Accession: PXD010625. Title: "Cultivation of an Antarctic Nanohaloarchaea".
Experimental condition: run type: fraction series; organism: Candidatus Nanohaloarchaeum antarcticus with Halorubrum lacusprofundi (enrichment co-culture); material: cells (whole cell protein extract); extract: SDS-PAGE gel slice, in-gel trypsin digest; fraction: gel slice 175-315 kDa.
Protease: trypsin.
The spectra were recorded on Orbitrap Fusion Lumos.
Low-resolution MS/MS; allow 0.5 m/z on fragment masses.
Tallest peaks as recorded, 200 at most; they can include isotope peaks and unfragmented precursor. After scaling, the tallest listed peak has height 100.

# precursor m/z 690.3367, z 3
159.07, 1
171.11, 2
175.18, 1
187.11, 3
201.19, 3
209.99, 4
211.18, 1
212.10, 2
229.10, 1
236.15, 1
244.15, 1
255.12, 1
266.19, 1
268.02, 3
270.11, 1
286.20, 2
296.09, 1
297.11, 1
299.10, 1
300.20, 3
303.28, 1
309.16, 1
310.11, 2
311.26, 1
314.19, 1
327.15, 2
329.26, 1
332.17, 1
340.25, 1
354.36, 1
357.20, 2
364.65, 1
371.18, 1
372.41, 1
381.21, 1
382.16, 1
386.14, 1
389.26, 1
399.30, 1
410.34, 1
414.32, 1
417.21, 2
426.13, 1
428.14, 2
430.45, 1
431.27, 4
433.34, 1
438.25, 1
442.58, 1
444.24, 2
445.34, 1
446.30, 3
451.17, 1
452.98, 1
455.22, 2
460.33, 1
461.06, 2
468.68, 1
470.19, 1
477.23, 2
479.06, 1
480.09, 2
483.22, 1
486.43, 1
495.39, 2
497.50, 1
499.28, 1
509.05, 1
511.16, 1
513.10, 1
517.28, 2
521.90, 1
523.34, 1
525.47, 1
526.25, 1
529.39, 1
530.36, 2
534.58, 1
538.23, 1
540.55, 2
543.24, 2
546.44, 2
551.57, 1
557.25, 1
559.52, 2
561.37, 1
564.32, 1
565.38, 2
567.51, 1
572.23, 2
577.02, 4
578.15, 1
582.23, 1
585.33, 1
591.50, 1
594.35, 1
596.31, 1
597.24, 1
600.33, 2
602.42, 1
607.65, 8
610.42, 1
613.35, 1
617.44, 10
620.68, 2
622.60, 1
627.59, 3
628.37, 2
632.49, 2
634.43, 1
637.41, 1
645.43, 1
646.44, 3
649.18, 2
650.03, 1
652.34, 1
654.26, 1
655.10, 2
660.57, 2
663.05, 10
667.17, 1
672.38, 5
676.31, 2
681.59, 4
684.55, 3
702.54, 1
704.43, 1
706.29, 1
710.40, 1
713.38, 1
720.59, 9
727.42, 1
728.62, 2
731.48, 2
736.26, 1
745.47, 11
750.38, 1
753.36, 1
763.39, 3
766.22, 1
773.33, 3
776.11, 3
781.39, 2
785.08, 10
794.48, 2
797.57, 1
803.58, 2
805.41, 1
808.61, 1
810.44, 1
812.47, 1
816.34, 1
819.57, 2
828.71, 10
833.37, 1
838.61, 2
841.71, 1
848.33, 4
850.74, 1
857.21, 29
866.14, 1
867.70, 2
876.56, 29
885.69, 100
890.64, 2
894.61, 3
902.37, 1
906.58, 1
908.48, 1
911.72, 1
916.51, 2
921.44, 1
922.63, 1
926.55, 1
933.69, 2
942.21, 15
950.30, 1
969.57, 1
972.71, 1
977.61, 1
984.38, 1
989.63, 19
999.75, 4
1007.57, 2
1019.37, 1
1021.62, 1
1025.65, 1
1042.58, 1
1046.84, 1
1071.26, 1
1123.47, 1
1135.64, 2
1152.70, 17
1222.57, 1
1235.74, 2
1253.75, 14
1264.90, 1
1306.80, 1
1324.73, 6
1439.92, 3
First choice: ADLGGSEDATYLMQSVQKR, 99%
Elemental formula: C86H141N25O32S
Calculated mass: 2067.9895 Da
Share of listed intensity explained: 55%
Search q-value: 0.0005
Residues the ladder does not order: D8-A9, Q17-R19
Marked peaks: b2 (187.11), b3 (300.20), y3 (431.27), y8++ (495.39), y4 (530.36), y9++ (577.02), y5-NH3 (600.33), y5 (617.44), y10++ (627.59), y11++ or b13++ (663.05), y12++ (720.59), y6 (745.47), y13-H2O++ (776.11), y13++ (785.08), y14-H2O++ (819.57), y14++ (828.71), y15++ (857.21), y7 (876.56), y16++ (885.69), y17++ (942.21), y8 (989.63), y18++ (999.75), y9 (1152.70), y10 (1253.75), y12 (1439.92)